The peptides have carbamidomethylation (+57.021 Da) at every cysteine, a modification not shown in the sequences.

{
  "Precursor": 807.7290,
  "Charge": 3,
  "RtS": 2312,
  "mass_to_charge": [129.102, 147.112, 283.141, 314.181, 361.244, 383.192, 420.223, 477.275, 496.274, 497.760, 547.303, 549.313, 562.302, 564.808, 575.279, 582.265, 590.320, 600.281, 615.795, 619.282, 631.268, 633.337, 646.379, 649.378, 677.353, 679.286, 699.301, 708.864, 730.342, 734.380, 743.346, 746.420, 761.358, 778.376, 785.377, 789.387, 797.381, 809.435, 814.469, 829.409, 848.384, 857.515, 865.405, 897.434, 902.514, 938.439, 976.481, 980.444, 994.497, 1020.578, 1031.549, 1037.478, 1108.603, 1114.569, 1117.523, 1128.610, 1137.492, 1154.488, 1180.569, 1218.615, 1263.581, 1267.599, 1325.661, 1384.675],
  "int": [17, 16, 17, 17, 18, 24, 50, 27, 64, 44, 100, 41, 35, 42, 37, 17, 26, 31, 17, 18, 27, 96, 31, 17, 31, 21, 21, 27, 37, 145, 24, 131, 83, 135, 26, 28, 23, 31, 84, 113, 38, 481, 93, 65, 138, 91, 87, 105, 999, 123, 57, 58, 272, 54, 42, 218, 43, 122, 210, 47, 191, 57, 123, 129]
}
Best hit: AGTAVDIM(ox)M(ox)GVGGTPEGVIAACALK (prob. 90%)
PTMs: oxidation on M8 and oxidation on M9
Chemical formula: C101H173N27O35S3
Theoretical neutral mass: 2420.1750 Da
Error: -4.0 ppm
Matched intensity: 15%
Protein: Fructose-bisphosphatase (PPAR00522_LOCUS13262, A0A7S0V5S2)
Matched peaks: 1128.61 -> y11+, 902.51 -> y9+, 746.42 -> y7+, 633.34 -> y6+, 897.43 -> y18++, 1031.55 -> y10+, 564.81 -> y11++, 562.30 -> y5+, 283.14 -> b4-H2O+, 129.10 -> y1-H2O+, 147.11 -> y1+

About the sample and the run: The sample was obtained from Polytomella sp. SAG 198.80. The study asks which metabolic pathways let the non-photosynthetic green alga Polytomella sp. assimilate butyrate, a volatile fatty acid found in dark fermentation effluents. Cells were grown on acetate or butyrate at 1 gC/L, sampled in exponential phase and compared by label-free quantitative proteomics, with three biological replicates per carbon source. Recorded for this sample: strain: SAG 198.80; material: cells; medium: HBP medium with butyrate (1 gC/L); time: exponential growth phase. The protease here was trypsin. MS used: Q Exactive HF.